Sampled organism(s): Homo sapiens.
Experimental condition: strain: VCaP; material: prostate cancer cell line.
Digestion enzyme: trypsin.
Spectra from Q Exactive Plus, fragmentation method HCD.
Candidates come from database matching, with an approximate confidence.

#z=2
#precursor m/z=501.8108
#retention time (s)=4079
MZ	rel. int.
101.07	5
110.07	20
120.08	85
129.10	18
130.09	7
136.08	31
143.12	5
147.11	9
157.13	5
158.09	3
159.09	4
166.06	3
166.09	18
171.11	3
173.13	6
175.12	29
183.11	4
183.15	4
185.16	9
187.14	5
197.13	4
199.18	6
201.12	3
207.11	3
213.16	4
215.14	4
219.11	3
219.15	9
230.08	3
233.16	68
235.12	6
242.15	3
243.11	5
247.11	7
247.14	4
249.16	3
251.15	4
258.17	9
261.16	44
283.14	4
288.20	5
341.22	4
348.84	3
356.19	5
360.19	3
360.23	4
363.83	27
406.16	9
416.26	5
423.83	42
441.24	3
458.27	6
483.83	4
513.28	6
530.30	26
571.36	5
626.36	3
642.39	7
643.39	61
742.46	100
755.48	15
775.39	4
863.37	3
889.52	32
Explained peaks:
101.07: Q immonium
120.08: F immonium
158.09: y1-NH3
175.12: y1
185.16: internal VL-CO
213.16: internal VL
219.15: internal FV-CO
233.16: a2
242.15: internal QL
243.11: internal NQ
247.14: internal FV
261.16: b2
288.20: y2
356.19: internal LNQ
360.23: b3
416.26: y3
513.28: y4-NH3
530.30: y4
626.36: y5-NH3
643.39: y5
742.46: y6
889.52: y7
Potential peptides:
1. IFVLNQLR (0.99)
Chemical formula: C47H79N13O11
Error: +4.8 ppm
Intensity explained: 60%
From protein: eIF-2-alpha kinase GCN2 (EIF2AK4, Q9P2K8)
Protein positions: 948-955
Organism: Homo sapiens
Precursor neutral mass: 1001.607 Da
Order not fixed by the main ion series: none